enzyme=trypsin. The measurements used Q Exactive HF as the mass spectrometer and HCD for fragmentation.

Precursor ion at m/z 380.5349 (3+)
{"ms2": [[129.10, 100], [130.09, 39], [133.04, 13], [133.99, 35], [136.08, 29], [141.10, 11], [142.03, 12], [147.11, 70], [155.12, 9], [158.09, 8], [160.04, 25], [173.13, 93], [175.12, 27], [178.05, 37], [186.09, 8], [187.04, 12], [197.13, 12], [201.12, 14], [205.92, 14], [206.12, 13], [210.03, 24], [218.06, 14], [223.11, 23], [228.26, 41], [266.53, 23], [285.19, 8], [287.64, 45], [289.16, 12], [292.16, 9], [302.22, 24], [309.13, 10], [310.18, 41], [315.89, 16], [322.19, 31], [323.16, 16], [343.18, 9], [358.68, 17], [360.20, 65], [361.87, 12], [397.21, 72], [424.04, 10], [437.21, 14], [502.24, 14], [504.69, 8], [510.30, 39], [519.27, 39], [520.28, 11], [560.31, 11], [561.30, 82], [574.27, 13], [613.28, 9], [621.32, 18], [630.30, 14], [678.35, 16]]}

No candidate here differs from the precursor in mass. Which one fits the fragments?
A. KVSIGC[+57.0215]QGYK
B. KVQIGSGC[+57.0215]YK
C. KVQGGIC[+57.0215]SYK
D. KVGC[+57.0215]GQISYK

Choice D (KVGC[+57.0215]GQISYK). Matched ions (b and y): 2 for A, 2 for B, 3 for C and 6 for D.

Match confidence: almost certain
Marked peaks: 129.10: y(1)-H2O, 130.09: y(1)-NH3, 133.04: imm(C(cam)), 136.08: imm(Y), 147.11: y(1), 285.19: b(3), 310.18: y(2), 397.21: y(3), 510.30: y(4), 613.28: b(6)-NH3, 630.30: b(6), 678.35: y(6)-NH3